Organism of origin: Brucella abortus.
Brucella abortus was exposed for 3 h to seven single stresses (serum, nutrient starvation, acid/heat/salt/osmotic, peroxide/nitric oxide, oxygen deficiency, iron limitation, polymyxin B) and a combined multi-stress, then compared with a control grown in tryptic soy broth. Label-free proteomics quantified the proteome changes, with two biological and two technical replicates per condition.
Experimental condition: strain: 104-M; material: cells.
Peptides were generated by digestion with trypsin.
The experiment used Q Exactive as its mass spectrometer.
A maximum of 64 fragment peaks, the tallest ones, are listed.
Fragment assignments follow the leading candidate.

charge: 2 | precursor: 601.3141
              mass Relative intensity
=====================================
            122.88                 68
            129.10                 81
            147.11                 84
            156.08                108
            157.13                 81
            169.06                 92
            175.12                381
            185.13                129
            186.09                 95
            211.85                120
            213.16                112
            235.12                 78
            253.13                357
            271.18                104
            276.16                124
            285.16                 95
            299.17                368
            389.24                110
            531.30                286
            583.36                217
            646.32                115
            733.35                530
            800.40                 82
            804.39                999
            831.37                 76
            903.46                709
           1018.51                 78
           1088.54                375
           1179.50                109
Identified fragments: 175.12 y1, 186.09 int GQ, 271.18 a3, 285.16 int GQV, 299.17 b3, 531.30 y4, 646.32 y5, 733.35 y6, 804.39 y7, 903.46 y8, 1088.54 y10
Suggested sequence: IGQVASDQVER (confident)
Modifications: none
Precursor error: +3.1 ppm
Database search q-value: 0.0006
From protein: Hypothetical acetolactate synthase, large subunit (BruAb2_0288, Q579G2)
Residues: 105-115
Precursor neutral mass: 1200.614 Da
Termini: one end was not made by the enzyme